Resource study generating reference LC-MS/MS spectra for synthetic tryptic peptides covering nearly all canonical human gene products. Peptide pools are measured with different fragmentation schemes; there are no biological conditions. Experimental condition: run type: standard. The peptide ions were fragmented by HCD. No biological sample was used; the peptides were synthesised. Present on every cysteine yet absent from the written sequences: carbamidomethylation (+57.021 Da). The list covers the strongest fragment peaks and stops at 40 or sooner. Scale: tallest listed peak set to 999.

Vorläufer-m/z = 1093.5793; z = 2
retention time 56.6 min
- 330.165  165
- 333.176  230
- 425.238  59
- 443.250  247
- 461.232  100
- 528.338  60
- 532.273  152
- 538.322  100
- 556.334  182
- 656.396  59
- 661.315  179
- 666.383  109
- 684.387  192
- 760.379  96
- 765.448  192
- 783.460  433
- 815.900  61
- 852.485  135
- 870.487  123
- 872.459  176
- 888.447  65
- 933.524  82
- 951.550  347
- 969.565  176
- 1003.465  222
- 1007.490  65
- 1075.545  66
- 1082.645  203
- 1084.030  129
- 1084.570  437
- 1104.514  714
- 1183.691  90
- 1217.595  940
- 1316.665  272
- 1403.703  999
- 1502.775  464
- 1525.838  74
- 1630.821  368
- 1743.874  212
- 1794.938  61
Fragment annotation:
  333.176 y3
  461.232 y4
  532.273 y5
  661.315 y6
  760.379 y7
  888.447 y8
  1003.465 y9
  1104.514 y10
  1217.595 y11
  1316.665 y12
  1403.703 y13
  1502.775 y14
  1630.821 y15
  872.459 y16++
  330.165 b3
  443.250 b4
  556.334 b5
  684.387 b6
  783.460 b7
  870.487 b8
  969.565 b9
  1082.645 b10
  1183.691 b11
  1525.838 b14
  425.238 b4-H2O
  538.322 b5-H2O
  666.383 b6-H2O
  765.448 b7-H2O
  852.485 b8-H2O
  951.550 b9-H2O
  528.338 a5
  656.396 a6
  1084.570 parent-H2O++
Rank 1: ESLILQVSVLTDQVEAQGEK
Posterior probability: 99%
Close rivals: -
Formula: C94H160N24O35 | Calculated mass: 2185.1478 Da | Backbone bonds with an ion: 15 of 19 | Measured neutral mass: 2185.144 Da